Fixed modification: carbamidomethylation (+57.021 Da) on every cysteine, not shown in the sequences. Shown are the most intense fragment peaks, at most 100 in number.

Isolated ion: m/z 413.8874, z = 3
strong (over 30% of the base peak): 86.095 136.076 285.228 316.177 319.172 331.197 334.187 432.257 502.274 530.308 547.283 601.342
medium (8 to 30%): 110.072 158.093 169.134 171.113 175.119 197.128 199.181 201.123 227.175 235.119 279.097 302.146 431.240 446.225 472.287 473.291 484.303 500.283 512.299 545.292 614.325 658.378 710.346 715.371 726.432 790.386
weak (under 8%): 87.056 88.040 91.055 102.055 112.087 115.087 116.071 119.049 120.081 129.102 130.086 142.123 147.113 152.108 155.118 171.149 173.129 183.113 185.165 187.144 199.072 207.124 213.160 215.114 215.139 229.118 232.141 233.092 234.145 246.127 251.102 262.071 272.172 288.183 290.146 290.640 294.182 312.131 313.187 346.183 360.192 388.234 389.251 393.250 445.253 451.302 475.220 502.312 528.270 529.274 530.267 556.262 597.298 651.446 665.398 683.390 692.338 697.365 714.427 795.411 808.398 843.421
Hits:
#1 HPVPVYDISGR | 0.99
Calculated monoisotopic mass: 1238.6408 Da
Intensity explained: 61%
Bond coverage: 9 of 10
Order taken from the database: H1-P2
Labelled peaks:
86.095,immonium L/I
136.076,immonium Y
547.283,y5
432.257,y4
319.172,y3
334.187,b3
316.177,b3-H2O
530.308,b5
235.119,b2
175.119,y1
710.346,y6
512.299,b5-H2O
201.123,int(IS)
110.072,immonium H
158.093,y1-NH3
197.128,int(PV)
790.386,b7-H2O
431.240,b4
302.146,y3-NH3
279.097,int(YD)
169.134,int(PV-CO)
232.141,y2
215.114,y2-NH3
808.398,b7
183.113,int(IS-H2O)
112.087,immonium R-NH3
502.312,a5
475.220,int(PVYD)
529.274,y5-H2O
251.102,int(YD-CO)
173.129,int(IS-CO)
88.040,immonium D
207.124,a2
294.182,int(PVP)
393.250,int(PVPV)
229.118,int(DI)
360.192,int(PVY)
692.338,y6-H2O

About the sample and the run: Organism of origin: Schistosoma mansoni. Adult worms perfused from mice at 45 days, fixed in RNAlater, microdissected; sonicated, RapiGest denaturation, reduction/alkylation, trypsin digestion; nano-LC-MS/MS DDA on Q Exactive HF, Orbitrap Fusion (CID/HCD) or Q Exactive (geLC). Recorded for this sample: material: esophageal fragment; time: adult, 45 days after mouse infection. The peptides come from proteins digested with trypsin.